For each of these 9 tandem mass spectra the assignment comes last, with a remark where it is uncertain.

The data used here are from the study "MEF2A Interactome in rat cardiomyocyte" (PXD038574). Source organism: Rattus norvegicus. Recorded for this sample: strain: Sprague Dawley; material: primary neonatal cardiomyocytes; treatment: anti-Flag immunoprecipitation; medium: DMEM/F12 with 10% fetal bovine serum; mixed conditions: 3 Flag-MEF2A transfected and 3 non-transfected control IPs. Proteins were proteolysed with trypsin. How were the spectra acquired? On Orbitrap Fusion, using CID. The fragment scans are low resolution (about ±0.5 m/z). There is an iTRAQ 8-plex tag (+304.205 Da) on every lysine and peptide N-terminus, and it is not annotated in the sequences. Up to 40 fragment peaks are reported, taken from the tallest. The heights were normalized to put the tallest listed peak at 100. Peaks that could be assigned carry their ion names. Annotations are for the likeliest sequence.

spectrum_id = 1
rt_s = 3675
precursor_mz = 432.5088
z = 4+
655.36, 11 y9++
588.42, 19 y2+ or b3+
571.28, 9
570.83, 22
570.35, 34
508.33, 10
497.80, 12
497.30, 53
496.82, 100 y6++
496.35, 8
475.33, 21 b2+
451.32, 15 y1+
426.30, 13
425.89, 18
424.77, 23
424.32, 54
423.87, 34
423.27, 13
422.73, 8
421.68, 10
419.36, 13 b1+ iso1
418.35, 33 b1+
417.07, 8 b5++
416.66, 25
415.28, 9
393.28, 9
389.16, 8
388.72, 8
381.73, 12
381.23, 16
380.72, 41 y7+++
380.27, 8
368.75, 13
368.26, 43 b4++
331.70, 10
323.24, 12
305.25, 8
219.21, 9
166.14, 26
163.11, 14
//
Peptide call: IGIM[Oxidation]PGHIHK - 0.99
Elemental formula: C64[13C]14H131N21[15N]2O18S
Matched intensity: 37%

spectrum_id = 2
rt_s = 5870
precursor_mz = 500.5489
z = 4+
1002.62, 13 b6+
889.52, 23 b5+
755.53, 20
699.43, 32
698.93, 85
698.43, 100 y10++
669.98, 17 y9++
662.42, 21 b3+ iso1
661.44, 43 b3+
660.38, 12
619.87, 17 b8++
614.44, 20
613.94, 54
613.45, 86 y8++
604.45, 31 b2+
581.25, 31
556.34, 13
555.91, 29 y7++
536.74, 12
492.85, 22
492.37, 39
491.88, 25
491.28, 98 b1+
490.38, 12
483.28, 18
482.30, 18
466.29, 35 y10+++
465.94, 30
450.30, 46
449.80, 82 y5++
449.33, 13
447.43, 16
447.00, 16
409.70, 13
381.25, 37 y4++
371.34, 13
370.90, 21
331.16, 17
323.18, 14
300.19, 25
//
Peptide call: WIGLDLVHGKPR - 0.99
Elemental formula: C79[13C]14H151N25[15N]2O21
Matched intensity: 50%

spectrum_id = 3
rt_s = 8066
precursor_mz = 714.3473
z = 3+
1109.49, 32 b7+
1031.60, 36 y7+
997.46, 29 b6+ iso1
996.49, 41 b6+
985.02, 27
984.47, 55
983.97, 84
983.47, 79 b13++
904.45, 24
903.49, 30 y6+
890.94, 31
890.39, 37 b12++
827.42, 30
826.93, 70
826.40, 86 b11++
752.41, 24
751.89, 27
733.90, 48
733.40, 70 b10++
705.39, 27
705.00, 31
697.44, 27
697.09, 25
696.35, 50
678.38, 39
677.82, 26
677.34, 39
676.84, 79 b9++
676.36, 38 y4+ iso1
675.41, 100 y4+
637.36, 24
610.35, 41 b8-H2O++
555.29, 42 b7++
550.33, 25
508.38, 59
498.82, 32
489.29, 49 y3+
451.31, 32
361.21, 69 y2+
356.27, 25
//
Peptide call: M[Oxidation]TDQEAIQDLWQWR isolated at M+1 - 0.60; else M[Oxidation]TDQEAIEDLWQWR - 0.30

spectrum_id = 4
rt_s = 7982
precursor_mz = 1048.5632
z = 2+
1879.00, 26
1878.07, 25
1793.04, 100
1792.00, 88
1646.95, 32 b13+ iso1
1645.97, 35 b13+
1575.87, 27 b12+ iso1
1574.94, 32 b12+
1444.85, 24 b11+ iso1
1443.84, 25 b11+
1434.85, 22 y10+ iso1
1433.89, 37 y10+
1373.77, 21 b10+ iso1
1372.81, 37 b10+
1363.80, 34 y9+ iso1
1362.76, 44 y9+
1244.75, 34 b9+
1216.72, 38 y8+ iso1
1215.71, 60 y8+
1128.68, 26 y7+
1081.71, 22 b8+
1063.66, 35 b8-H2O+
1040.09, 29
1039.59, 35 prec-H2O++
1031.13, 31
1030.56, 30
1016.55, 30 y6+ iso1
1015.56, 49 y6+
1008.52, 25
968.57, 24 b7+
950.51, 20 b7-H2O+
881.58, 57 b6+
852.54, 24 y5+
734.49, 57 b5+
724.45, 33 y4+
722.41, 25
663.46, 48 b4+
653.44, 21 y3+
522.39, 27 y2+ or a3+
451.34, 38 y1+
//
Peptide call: STGLAFSLYQAMAK - 0.99
Elemental formula: C81[13C]14H154N22[15N]2O26S
Matched intensity: 73%

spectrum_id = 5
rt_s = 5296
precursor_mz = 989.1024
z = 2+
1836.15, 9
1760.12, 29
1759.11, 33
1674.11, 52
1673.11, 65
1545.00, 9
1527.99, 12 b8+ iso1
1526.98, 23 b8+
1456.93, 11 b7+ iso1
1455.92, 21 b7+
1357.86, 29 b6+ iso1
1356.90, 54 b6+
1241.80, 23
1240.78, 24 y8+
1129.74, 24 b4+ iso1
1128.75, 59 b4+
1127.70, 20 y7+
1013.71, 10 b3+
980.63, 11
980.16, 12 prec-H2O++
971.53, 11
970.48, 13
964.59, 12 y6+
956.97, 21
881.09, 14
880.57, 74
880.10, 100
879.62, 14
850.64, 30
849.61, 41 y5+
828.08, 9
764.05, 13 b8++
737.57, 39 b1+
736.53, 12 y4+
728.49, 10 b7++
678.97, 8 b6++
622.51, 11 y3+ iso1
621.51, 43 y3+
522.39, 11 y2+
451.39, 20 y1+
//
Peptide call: KLYDIDVAK - 0.99
Elemental formula: C70[13C]21H153N20[15N]3O24
Matched intensity: 50%

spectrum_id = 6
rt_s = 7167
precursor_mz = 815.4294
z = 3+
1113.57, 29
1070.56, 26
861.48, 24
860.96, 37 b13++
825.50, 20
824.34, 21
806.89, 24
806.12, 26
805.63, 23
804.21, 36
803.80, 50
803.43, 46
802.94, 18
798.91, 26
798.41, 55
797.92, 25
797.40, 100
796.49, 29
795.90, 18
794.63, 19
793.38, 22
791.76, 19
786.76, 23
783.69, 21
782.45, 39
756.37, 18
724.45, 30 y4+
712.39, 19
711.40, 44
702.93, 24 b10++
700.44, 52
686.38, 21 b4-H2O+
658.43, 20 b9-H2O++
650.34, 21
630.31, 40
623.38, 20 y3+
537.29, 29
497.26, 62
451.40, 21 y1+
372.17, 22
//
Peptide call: SALQSINEWASQTTDGK - 0.90
Elemental formula: C91[13C]14H170N28[15N]2O36
Matched intensity: 14%

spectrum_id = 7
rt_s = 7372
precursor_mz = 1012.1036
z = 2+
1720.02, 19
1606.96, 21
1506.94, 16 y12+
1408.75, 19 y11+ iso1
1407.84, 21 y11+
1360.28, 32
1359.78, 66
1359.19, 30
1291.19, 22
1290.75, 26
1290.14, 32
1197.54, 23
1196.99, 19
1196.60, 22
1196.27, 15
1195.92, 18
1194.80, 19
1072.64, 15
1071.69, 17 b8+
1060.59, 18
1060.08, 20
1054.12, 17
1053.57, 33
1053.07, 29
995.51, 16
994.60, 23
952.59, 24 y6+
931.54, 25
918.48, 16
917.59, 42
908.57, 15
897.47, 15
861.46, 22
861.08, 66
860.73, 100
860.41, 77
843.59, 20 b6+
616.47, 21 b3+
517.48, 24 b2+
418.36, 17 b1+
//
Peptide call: LVVGAVIDEGLTTK - 0.90
Elemental formula: C77[13C]14H159N21[15N]2O27
Matched intensity: 16%

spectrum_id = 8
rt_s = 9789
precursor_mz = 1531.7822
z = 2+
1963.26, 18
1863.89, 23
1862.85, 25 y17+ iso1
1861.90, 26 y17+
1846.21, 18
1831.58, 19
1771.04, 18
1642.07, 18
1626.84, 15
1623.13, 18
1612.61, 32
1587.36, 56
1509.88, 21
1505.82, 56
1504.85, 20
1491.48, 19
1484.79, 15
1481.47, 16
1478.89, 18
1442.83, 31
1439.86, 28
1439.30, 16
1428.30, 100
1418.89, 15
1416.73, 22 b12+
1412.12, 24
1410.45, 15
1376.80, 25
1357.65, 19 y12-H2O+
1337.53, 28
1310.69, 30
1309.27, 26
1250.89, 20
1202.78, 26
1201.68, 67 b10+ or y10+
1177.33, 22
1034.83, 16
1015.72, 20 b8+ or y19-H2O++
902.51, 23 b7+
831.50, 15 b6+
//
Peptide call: LGLEGGAIADSQISASSVYMGFMGLQR - 0.60; else other - 0.40

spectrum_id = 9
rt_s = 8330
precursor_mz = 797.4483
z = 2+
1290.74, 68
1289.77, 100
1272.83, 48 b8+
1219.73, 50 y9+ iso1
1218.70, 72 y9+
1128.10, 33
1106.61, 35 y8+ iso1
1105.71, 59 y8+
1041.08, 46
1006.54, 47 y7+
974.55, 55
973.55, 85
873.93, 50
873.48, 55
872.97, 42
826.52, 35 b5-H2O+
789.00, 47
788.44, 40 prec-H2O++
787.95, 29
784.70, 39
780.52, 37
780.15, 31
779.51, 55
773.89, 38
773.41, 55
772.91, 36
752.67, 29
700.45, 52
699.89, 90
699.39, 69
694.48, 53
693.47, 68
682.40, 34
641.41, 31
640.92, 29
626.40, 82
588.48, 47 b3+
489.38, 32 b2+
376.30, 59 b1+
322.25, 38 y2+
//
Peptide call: ALVQQWLEFR - 0.90
Elemental formula: C68[13C]7H116N19[15N]O18
Matched intensity: 28%